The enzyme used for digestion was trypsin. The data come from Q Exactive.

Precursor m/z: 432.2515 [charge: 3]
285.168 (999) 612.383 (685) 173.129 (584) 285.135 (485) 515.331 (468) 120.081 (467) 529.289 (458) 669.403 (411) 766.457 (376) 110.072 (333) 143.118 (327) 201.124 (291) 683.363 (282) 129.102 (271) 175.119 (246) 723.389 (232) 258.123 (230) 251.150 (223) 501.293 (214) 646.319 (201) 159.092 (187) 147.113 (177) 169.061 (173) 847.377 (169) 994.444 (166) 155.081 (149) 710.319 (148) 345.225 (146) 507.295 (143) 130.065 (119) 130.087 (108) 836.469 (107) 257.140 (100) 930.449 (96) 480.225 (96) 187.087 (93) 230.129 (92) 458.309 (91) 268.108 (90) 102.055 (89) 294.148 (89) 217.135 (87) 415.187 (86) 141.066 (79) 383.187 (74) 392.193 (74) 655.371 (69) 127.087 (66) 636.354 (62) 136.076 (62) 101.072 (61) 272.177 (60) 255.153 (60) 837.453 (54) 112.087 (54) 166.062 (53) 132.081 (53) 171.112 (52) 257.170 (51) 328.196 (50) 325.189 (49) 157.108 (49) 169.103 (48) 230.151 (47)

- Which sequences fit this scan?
  1. RQPFPGPGLGIR	very strong, 99%

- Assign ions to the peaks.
  immonium Q: 101.07
immonium R-NH3: 112.09
immonium F: 120.08
internal PG-CO: 127.09
internal GL-CO: 143.12
internal PG: 155.08
y1-H2O+: 157.11
internal GL: 171.11
y1+: 175.12
a2+: 257.17
b2+: 285.17
internal GPGL: 325.19
y3-NH3+: 328.20
y3+: 345.23
y4+: 458.31
a4+: 501.29
y5+: 515.33
b4+: 529.29
y6+: 612.38
a6+: 655.37
y7+: 669.40
b6+: 683.36
y8+: 766.46